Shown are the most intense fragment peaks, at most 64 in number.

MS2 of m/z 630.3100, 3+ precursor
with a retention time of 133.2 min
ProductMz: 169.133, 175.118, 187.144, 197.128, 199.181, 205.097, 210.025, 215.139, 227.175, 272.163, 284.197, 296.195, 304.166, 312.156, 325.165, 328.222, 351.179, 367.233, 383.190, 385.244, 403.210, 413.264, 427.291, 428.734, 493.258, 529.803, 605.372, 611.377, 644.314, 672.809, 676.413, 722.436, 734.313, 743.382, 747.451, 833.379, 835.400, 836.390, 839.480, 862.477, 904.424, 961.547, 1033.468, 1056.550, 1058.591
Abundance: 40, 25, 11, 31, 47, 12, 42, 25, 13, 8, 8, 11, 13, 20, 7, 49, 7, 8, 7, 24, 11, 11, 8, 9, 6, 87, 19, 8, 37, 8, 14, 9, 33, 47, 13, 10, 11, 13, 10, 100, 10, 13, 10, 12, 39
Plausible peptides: {"RFGAPDVIEAVESDMPR": "99%"}
PTMs: none
Mass error: -3.6 ppm
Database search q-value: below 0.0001
Protein match: 15-oxoprostaglandin 13-reductase (CELE_F39B2.3, O45496)
Location: 17-33
Taxon: Caenorhabditis elegans
Labelled peaks: 175.118 = y1 | 312.156 = PDV internal | 383.190 = APDV internal | 403.210 = y3 | 428.734 = b8 2+ | 493.258 = b9 2+ | 644.314 = b6 | 734.313 = y6 | 743.382 = b7 | 833.379 = y7 | 904.424 = y8 | 1033.468 = y9 | 1056.550 = b10

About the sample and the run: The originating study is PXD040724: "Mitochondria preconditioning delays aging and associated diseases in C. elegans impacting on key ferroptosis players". The sample was prepared from Caenorhabditis elegans. About 4000 worms per sample lysed with a TissueLyser II, in-solution tryptic digestion, micro-SPE clean-up, LC-MS/MS on a Q Exactive. Sample conditions: material: whole worms; extract: tryptic digest of worm lysate. Cleavage enzyme: trypsin. For these measurements the instrument was Q Exactive.